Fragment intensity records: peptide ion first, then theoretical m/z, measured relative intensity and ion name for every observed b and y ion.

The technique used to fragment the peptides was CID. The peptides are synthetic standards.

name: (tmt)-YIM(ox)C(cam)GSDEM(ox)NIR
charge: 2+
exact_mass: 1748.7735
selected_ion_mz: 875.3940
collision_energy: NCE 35
ions:
- [1575.669, 0.14, "b11"]
- [1462.585, 0.07, "b10"]
- [1357.554, 0.19, "y11"]
- [1348.542, 0.04, "b9"]
- [1244.470, 0.11, "y10"]
- [1201.507, 0.26, "b8"]
- [1097.435, 0.11, "y9"]
- [1072.464, 1.00, "b7"]
- [957.437, 0.06, "b6"]
- [937.404, 0.08, "y8"]
- [880.383, 0.01, "y7"]
- [813.384, 0.27, "b4"]
- [793.351, 0.06, "y6"]
- [679.281, 0.13, "y11 2+"]
- [678.324, 0.82, "y5"]
- [653.353, 0.13, "b3"]
- [549.281, 0.16, "y4"]
- [506.318, 0.27, "b2"]
- [440.695, 0.02, "y7 2+"]
- [402.246, 0.02, "y3"]
- [393.234, 0.26, "b1"]
- [288.203, 0.02, "y2"]

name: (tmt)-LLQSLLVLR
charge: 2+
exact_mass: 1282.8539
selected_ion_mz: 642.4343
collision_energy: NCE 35
ions:
- [1109.750, 0.29, "b8"]
- [996.665, 0.70, "b7"]
- [941.614, 1.00, "y8"]
- [897.597, 0.82, "b6"]
- [828.530, 0.57, "y7"]
- [784.513, 0.62, "b5"]
- [700.472, 0.36, "y6"]
- [671.429, 0.30, "b4"]
- [613.440, 0.10, "y5"]
- [584.397, 0.30, "b3"]
- [500.355, 0.09, "y4"]
- [456.338, 0.35, "b2"]
- [387.271, 0.06, "y3"]
- [343.254, 0.55, "b1"]
- [288.203, 0.05, "y2"]

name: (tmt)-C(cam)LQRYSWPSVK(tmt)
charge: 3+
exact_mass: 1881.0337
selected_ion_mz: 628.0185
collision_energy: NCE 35
ions:
- [1223.619, 0.12, "b7"]
- [1095.604, 0.08, "y7"]
- [1037.540, 0.04, "b6"]
- [950.508, 0.04, "b5"]
- [932.540, 0.08, "y6"]
- [845.508, 0.16, "y5"]
- [753.890, 0.20, "b10 2+"]
- [746.927, 0.20, "y10 2+"]
- [704.356, 0.20, "b9 2+"]
- [690.385, 0.12, "y9 2+"]
- [660.840, 0.32, "b8 2+"]
- [659.429, 1.00, "y4"]
- [631.344, 0.04, "b3"]
- [612.313, 0.68, "b7 2+"]
- [562.376, 0.48, "y3"]
- [548.305, 0.24, "y7 2+"]
- [519.274, 0.28, "b6 2+"]
- [503.285, 0.08, "b2"]
- [475.344, 0.24, "y2"]
- [466.774, 0.24, "y6 2+"]
- [394.226, 0.32, "b4 2+"]
- [390.201, 0.08, "b1"]
- [376.276, 0.48, "y1"]
- [330.218, 0.20, "y4 2+"]

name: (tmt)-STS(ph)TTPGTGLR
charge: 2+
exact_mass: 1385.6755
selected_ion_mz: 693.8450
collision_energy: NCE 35
ions:
- [1212.571, 0.05, "b10"]
- [1099.487, 0.01, "b9"]
- [1070.488, 0.02, "y10"]
- [1042.466, 0.01, "b8"]
- [969.440, 0.03, "y9"]
- [941.418, 0.03, "b7"]
- [884.396, 0.02, "b6"]
- [802.442, 0.45, "y8"]
- [787.344, 0.12, "b5"]
- [701.394, 0.09, "y7"]
- [686.296, 0.02, "b4"]
- [600.346, 1.00, "y6"]
- [585.248, 0.04, "b3"]
- [503.294, 0.04, "y5"]
- [485.224, 0.01, "y9 2+"]
- [446.272, 0.04, "y4"]
- [418.250, 0.05, "b2"]
- [345.224, 0.05, "y3"]
- [317.202, 0.04, "b1"]
- [288.203, 0.02, "y2"]

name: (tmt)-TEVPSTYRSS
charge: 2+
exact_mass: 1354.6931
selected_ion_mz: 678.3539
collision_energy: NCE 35
ions:
- [1163.626, 0.03, "b8"]
- [1025.490, 0.25, "y9"]
- [1007.525, 0.19, "b7"]
- [896.447, 0.56, "y8"]
- [844.461, 0.24, "b6"]
- [797.379, 1.00, "y7"]
- [743.414, 0.14, "b5"]
- [700.326, 0.04, "y6"]
- [656.382, 0.64, "b4"]
- [625.833, 0.28, "b9 2+"]
- [613.294, 0.12, "y5"]
- [582.317, 0.91, "b8 2+"]
- [559.329, 0.88, "b3"]
- [513.249, 0.02, "y9 2+"]
- [512.246, 0.06, "y4"]
- [460.260, 0.87, "b2"]
- [349.183, 0.03, "y3"]
- [331.218, 0.15, "b1"]

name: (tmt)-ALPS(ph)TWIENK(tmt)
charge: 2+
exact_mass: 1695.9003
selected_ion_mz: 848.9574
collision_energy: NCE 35
ions:
- [1396.708, 0.05, "y9"]
- [1321.639, 0.04, "b9"]
- [1283.623, 0.60, "y8"]
- [1207.596, 0.08, "b8"]
- [1186.571, 0.54, "y7"]
- [1078.554, 0.07, "b7"]
- [1019.572, 0.36, "y6"]
- [965.469, 0.04, "b6"]
- [918.525, 0.16, "y5"]
- [779.390, 0.02, "b5"]
- [732.445, 0.16, "y4"]
- [698.857, 0.03, "y9 2+"]
- [678.343, 0.03, "b4"]
- [642.315, 0.04, "y8 2+"]
- [619.361, 0.21, "y3"]
- [593.789, 0.03, "y7 2+"]
- [490.319, 0.20, "y2"]
- [459.766, 0.02, "y5 2+"]
- [414.291, 1.00, "b2"]
- [376.276, 0.09, "y1"]
- [301.207, 0.29, "b1"]

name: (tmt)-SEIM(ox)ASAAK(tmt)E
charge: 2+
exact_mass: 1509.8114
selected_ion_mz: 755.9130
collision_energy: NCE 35
ions:
- [1194.624, 0.10, "y9"]
- [1065.581, 0.28, "y8"]
- [1006.508, 0.15, "b8"]
- [952.497, 0.31, "y7"]
- [935.471, 0.19, "b7"]
- [864.433, 0.17, "b6"]
- [805.462, 0.56, "y6"]
- [777.401, 0.18, "b5"]
- [734.425, 0.78, "y5"]
- [706.364, 0.42, "b4"]
- [682.386, 0.90, "b9 2+"]
- [647.393, 0.49, "y4"]
- [576.355, 0.47, "y3"]
- [559.329, 0.76, "b3"]
- [533.294, 0.03, "y8 2+"]
- [505.318, 0.40, "y2"]
- [476.752, 0.01, "y7 2+"]
- [446.245, 1.00, "b2"]
- [317.202, 0.21, "b1"]

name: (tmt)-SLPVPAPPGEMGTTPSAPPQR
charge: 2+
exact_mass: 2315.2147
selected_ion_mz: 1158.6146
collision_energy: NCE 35
ions:
- [2000.027, 0.02, "y20"]
- [1886.943, 0.39, "y19"]
- [1819.946, 0.13, "b17"]
- [1789.890, 0.04, "y18"]
- [1748.909, 0.02, "b16"]
- [1690.822, 1.00, "y17"]
- [1593.769, 0.05, "y16"]
- [1564.824, 0.09, "b14"]
- [1522.732, 0.85, "y15"]
- [1463.777, 0.03, "b13"]
- [1425.679, 0.11, "y14"]
- [1362.729, 0.01, "b12"]
- [1328.626, 0.07, "y13"]
- [1305.707, 0.02, "b11"]
- [1271.605, 0.03, "y12"]
- [1174.667, 0.05, "b10"]
- [1142.562, 0.11, "y11"]
- [1011.522, 0.08, "y10"]
- [1000.517, 0.07, "y20 2+"]
- [954.500, 0.02, "y9"]
- [943.975, 0.10, "y19 2+"]
- [891.550, 0.02, "b7"]
- [853.453, 0.06, "y8"]
- [845.914, 0.13, "y17 2+"]
- [794.497, 0.45, "b6"]
- [761.870, 0.49, "y15 2+"]
- [752.405, 0.25, "y7"]
- [723.460, 0.04, "b5"]
- [713.343, 0.02, "y14 2+"]
- [626.407, 0.68, "b4"]
- [568.320, 0.03, "y5"]
- [527.339, 0.10, "b3"]
- [497.283, 0.22, "y4"]
- [430.286, 0.35, "b2"]
- [400.230, 0.02, "y3"]

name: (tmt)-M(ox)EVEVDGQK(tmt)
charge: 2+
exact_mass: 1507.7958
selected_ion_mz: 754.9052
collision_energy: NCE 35
ions:
- [1133.535, 0.10, "b8"]
- [1132.605, 0.03, "y8"]
- [1005.476, 0.06, "b7"]
- [1003.562, 0.07, "y7"]
- [948.455, 0.27, "b6"]
- [904.494, 0.07, "y6"]
- [833.428, 0.03, "b5"]
- [775.451, 0.10, "y5"]
- [734.359, 0.25, "b4"]
- [676.383, 0.18, "y4"]
- [605.317, 0.07, "b3"]
- [566.806, 0.02, "y8 2+"]
- [561.356, 1.00, "y3"]
- [506.248, 0.07, "b2"]
- [504.334, 0.04, "y2"]
- [502.285, 0.03, "y7 2+"]
- [388.229, 0.02, "y5 2+"]
- [377.206, 0.07, "b1"]
- [376.276, 0.11, "y1"]

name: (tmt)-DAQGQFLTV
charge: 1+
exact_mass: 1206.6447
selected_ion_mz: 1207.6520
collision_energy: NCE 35
ions:
- [1090.573, 0.57, "b8"]
- [989.525, 1.00, "b7"]
- [876.441, 0.71, "b6"]
- [863.462, 0.04, "y8"]
- [729.373, 0.45, "b5"]
- [601.314, 0.09, "b4"]
- [544.293, 0.16, "b3"]
- [416.234, 0.04, "b2"]
- [345.197, 0.02, "b1"]

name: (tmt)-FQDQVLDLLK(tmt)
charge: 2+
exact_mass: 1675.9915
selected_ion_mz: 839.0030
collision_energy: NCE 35
ions:
- [1301.730, 0.24, "b9"]
- [1300.767, 0.11, "y9"]
- [1188.646, 0.18, "b8"]
- [1172.709, 0.12, "y8"]
- [1075.562, 0.82, "b7"]
- [1057.682, 0.52, "y7"]
- [960.535, 0.17, "b6"]
- [929.623, 0.11, "y6"]
- [847.451, 0.15, "b5"]
- [748.383, 0.24, "b4"]
- [717.471, 0.20, "y4"]
- [620.324, 1.00, "b3"]
- [602.444, 0.93, "y3"]
- [505.297, 0.11, "b2"]
- [489.360, 0.15, "y2"]
- [377.239, 0.14, "b1"]
- [376.276, 0.31, "y1"]

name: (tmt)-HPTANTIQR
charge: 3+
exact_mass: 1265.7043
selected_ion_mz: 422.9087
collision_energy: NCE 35
ions:
- [803.437, 0.04, "y7"]
- [702.389, 0.26, "y6"]
- [636.367, 0.06, "b4"]
- [631.352, 0.27, "y5"]
- [565.330, 0.23, "b3"]
- [546.804, 0.16, "b8 2+"]
- [517.309, 0.25, "y4"]
- [482.774, 0.07, "b7 2+"]
- [464.282, 0.04, "b2"]
- [450.749, 0.64, "y8 2+"]
- [426.232, 0.02, "b6 2+"]
- [402.222, 0.38, "y7 2+"]
- [375.708, 0.18, "b5 2+"]
- [367.229, 1.00, "b1"]
- [351.698, 0.11, "y6 2+"]
- [318.687, 0.11, "b4 2+"]
- [316.180, 0.05, "y5 2+"]
- [303.178, 0.15, "y2"]
- [283.168, 0.25, "b3 2+"]
- [259.158, 0.03, "y4 2+"]
- [232.645, 0.03, "b2 2+"]
- [208.634, 0.01, "y3 2+"]
- [184.118, 0.02, "b1 2+"]
- [175.119, 0.19, "y1"]

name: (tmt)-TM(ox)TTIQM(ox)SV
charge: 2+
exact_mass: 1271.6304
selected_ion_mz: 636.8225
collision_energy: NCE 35
ions:
- [1068.527, 0.20, "b7"]
- [921.491, 0.70, "b6"]
- [795.392, 0.09, "y7"]
- [793.433, 1.00, "b5"]
- [694.344, 0.04, "y6"]
- [680.349, 0.17, "b4"]
- [593.296, 0.11, "y5"]
- [579.301, 0.70, "b3"]
- [480.212, 0.50, "y4"]
- [478.253, 0.09, "b2"]
- [352.154, 0.26, "y3"]
- [205.118, 0.07, "y2"]

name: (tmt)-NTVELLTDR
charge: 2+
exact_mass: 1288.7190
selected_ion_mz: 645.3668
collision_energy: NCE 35
ions:
- [1115.615, 1.00, "b8"]
- [1000.588, 0.13, "b7"]
- [946.520, 0.28, "y8"]
- [899.540, 0.58, "b6"]
- [845.473, 0.24, "y7"]
- [786.456, 0.74, "b5"]
- [746.404, 0.22, "y6"]
- [673.372, 1.00, "b4"]
- [617.362, 0.84, "y5"]
- [544.329, 0.29, "b3"]
- [504.278, 0.07, "y4"]
- [473.764, 0.04, "y8 2+"]
- [445.261, 0.20, "b2"]
- [391.194, 0.04, "y3"]
- [373.706, 0.13, "y6 2+"]
- [344.213, 0.18, "b1"]
- [290.146, 0.03, "y2"]